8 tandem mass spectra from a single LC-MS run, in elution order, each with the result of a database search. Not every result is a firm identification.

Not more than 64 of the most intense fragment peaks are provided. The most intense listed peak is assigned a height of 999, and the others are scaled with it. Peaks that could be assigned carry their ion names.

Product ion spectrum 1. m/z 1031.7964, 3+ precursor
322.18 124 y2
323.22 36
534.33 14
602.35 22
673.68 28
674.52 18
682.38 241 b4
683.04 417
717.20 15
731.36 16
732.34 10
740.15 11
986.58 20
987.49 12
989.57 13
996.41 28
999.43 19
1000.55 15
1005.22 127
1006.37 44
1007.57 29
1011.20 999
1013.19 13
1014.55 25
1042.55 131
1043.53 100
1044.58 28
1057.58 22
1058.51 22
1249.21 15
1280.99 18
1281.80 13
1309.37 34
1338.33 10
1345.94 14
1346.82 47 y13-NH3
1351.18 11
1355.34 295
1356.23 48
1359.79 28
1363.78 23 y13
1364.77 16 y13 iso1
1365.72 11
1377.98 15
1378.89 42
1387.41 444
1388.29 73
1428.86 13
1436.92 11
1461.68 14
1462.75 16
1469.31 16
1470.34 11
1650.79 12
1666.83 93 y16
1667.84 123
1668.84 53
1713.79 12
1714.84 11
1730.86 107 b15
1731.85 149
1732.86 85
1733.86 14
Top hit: [+229.1629]-M[+15.9949]TGFNSGGNNTTTSN[+0.9840]GSPSSNSGRPDFR
P(correct): 55%
Could also be: other, probability 45%

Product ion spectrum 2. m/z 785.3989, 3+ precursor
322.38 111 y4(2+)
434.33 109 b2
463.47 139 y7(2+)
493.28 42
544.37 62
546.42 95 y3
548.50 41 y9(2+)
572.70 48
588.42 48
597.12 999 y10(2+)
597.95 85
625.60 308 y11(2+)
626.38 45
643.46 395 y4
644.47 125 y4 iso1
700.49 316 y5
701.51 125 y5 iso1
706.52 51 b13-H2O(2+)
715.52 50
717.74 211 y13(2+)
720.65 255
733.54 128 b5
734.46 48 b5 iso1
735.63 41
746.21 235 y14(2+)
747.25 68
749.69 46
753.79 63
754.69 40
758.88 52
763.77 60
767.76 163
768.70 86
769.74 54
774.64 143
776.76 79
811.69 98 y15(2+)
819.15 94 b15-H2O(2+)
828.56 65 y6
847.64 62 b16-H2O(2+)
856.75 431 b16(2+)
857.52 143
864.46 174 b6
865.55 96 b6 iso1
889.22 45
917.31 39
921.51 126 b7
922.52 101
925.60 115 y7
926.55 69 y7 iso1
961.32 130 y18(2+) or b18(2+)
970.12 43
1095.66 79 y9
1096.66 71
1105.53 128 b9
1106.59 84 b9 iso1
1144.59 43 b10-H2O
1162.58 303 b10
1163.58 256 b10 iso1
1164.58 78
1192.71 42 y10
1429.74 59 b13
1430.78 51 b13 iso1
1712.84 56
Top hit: [+229.1629]-GFP[+15.9949]GEMGPSGPP[+15.9949]GPQGPP[+15.9949]GK[+229.1629]
P(correct): 65%
Could also be: [+229.1629]-GFPGEM[+15.9949]GPSGPP[+15.9949]GPQGPP[+15.9949]GK[+229.1629], probability 10%; other, probability 25%
Positional isomers that this scan does not fully resolve.

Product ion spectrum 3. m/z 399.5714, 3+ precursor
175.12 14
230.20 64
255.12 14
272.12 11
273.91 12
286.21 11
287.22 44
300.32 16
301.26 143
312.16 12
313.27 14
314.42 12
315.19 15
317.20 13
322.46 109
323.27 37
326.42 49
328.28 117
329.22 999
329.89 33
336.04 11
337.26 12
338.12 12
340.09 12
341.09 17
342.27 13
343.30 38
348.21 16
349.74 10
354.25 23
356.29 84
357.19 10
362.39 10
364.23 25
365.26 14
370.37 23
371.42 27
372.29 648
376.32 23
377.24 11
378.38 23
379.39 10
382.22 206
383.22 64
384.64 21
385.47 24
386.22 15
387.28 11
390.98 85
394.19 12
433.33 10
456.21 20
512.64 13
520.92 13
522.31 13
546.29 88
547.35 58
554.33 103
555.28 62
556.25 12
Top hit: no peptide assigned

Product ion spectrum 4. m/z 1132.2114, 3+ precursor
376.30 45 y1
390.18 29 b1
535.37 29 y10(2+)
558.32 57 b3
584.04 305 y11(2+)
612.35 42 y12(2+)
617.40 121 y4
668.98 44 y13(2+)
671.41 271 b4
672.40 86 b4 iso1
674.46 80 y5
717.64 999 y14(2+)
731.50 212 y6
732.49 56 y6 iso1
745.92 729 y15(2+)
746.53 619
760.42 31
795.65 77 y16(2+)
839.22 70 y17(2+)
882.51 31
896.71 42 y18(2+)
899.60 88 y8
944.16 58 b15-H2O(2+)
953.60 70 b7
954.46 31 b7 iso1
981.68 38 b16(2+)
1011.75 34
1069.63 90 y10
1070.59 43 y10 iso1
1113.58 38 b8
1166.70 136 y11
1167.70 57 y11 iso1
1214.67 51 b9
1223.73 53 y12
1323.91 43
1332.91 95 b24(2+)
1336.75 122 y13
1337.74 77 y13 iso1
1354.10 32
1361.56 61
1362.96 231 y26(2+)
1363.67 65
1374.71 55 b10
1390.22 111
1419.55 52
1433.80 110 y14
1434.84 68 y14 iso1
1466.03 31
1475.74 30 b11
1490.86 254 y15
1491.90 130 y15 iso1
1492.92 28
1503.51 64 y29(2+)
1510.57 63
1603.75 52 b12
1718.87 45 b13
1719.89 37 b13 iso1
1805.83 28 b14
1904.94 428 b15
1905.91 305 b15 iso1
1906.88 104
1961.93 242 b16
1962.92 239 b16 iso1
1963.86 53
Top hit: [+229.1629]-C[+57.0215]PALPNAC[+57.0215]TC[+57.0215]TQDSVGPP[+15.9949]GPP[+15.9949]GPAGGP[+15.9949]GAK[+229.1629]
P(correct): 75%
Could also be: other, probability 25%

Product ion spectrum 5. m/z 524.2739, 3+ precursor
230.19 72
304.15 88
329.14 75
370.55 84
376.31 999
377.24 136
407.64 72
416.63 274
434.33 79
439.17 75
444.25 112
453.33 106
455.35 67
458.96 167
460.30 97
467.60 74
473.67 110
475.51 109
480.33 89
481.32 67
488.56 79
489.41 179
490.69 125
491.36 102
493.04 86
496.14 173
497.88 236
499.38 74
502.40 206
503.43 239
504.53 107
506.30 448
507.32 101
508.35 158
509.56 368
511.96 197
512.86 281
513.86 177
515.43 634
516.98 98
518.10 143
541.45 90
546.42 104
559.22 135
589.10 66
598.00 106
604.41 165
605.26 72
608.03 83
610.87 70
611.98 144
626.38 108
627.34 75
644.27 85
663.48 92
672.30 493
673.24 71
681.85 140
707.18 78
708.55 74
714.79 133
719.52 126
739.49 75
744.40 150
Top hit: unassigned

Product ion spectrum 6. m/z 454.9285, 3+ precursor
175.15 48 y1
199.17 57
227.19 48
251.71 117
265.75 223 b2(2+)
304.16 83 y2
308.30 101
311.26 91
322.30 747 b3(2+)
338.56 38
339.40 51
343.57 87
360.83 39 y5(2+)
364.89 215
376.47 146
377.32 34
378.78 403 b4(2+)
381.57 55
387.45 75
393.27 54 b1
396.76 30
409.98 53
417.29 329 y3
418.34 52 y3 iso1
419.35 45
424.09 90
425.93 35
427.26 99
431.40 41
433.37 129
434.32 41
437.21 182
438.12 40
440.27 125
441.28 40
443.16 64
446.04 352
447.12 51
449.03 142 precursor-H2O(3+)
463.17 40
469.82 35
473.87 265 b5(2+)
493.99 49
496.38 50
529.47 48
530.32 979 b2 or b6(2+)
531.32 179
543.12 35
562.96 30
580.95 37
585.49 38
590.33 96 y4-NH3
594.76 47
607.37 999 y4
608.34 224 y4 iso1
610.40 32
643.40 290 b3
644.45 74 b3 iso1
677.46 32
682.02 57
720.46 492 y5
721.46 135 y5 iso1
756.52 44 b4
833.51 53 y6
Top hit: [+229.1629]-YHLLW[+3.9949]LER
P(correct): 90%
Elemental formula: C62[13C]4H100N15[15N]O15
Mass error: -1.6 ppm

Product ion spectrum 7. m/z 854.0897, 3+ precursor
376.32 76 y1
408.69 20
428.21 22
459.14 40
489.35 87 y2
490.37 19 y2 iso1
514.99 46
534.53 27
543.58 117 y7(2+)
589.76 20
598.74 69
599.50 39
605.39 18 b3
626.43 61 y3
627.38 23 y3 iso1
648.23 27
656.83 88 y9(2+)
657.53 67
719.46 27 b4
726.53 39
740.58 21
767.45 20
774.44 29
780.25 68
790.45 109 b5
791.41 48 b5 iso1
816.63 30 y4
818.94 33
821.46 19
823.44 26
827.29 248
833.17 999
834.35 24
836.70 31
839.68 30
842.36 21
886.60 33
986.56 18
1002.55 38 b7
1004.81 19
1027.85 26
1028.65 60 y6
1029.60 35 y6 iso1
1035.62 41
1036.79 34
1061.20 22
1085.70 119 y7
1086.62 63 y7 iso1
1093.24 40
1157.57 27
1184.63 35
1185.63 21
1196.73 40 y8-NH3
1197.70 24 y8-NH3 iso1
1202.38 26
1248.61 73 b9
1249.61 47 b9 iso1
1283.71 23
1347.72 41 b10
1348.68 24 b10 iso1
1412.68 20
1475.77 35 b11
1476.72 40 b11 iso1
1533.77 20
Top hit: [+229.1629]-M[+15.9949]DINAPDMDVQGPDW[+3.9949]HLK[+229.1629]
P(correct): 80%
Could also be: [+229.1629]-MDINAP[+15.9949]DMDVQGPDW[+3.9949]HLK[+229.1629], probability 10%
Positional isomers that this scan does not fully resolve.

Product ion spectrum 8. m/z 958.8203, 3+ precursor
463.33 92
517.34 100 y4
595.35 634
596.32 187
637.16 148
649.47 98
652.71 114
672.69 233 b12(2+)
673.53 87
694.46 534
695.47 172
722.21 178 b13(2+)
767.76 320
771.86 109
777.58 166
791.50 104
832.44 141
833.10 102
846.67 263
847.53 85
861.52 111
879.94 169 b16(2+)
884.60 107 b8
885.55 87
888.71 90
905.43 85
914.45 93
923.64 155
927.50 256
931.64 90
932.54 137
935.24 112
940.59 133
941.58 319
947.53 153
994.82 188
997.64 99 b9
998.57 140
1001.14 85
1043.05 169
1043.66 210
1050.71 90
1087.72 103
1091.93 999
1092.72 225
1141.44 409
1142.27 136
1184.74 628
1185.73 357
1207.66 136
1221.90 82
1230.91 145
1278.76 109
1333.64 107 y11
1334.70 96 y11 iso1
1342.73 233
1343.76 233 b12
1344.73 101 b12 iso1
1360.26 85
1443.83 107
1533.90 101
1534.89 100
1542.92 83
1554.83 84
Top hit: [+229.1629]-AQGAAQGAIW[+31.9898]GAVVDTQNTEQTLQR
P(correct): 35%
Could also be: other, probability 65%

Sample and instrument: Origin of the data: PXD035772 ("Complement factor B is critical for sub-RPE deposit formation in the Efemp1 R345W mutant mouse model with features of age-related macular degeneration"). In terms of species, the sample is from Mus musculus. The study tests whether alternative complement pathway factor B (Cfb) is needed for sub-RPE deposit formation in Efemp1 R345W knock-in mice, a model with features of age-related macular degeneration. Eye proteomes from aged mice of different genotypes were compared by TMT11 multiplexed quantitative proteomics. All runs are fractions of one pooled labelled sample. Protease used: trypsin. MS2 spectra: CID, acquired on Orbitrap Fusion Lumos. The fragment scans are low resolution (about ±0.5 m/z).